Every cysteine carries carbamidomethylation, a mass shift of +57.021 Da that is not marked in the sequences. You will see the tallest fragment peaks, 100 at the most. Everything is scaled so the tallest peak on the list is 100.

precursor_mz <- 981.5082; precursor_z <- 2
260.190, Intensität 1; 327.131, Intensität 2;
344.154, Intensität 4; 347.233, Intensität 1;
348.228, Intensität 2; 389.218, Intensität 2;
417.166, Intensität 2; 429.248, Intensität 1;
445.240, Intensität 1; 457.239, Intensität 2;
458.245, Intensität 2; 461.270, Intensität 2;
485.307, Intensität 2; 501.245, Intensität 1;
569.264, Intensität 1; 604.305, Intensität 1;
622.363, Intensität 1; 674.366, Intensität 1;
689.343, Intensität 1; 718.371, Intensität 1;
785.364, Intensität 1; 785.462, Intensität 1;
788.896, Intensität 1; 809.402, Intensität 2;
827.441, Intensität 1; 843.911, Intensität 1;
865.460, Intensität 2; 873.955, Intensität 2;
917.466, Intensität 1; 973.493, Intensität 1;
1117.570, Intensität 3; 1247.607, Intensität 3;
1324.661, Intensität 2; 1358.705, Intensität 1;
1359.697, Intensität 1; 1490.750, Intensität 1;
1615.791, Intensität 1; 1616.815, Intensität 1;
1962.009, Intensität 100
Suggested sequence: SQQLFLQYHNELNSLK (90%)
Modifications: none
Molecular formula: C88H136N24O27
Calculated mass: 1961.0007 Da
Mass error: +0.6 ppm
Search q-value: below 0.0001
Protein: Exodeoxyribonuclease 7 large subunit (SAMN05444388_11652, A0A1M5V8Z8)
Species: Flavobacterium johnsoniae
Order not shown by the fragments: S1-Q2, L6-Q7, Y8-L12, S14-K16
Fragment assignments: 1962.009 = p | 344.154 = b3 | 1117.570 = y9 | 873.955 = y14^2 | 327.131 = b3-NH3 | 457.239 = b4 | 461.270 = y4 | 865.460 = y14-NH3^2 | 604.305 = b5 | 1359.697 = y11 M+1 | 1358.705 = y11 | 347.233 = y3 | 827.441 = b7-H2O | 1615.791 = b13

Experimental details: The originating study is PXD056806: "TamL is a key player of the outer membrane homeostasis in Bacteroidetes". Organism(s): Flavobacterium johnsoniae. Sample conditions: medium: CYE medium. Protein digestion was performed with trypsin. Instrument for these spectra: timsTOF Pro.